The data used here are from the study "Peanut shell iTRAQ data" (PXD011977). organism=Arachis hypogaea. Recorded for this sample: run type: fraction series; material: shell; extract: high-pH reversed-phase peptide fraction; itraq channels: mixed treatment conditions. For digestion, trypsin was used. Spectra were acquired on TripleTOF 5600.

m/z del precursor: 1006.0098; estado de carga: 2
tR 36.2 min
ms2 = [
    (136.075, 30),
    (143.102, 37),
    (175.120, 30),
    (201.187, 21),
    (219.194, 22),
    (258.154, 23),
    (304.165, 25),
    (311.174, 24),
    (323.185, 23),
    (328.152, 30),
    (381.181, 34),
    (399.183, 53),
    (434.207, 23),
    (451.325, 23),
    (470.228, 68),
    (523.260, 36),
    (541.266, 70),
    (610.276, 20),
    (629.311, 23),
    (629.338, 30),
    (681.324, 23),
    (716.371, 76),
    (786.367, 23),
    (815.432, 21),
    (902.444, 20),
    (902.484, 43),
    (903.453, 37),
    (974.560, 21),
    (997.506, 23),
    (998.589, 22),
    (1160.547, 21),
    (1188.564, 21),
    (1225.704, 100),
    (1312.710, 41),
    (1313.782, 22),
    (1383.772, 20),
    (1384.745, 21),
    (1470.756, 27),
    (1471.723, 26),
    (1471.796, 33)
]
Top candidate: (+42.01)-STPAAASASPLISVSPDELR - 99%
Elemental formula: C86H143N23O32
Backbone bonds with an ion: 12 of 19
Protein: MSP domain-containing protein (Ahy_Scaffold1g107075, A0A444WUC5)
Position in protein: 2-21
Measured neutral mass: 2010.005 Da
Order not shown by the fragments: S1-P3, P10-I12, P16-L19
Ion assignments:
mz,ion
1225.704,y11
716.371,y6
541.266,b6
470.228,b5
399.183,b4
1312.710,y12
523.260,b6-18
381.181,b4-18
629.338,y5
328.152,b3
175.120,y1
1470.756,y14
311.174,int(PAAA)
681.324,b8-18
997.506,precursor-17^2+
786.367,b9
815.432,y7
1383.772,y13
610.276,b7-18
902.444,y8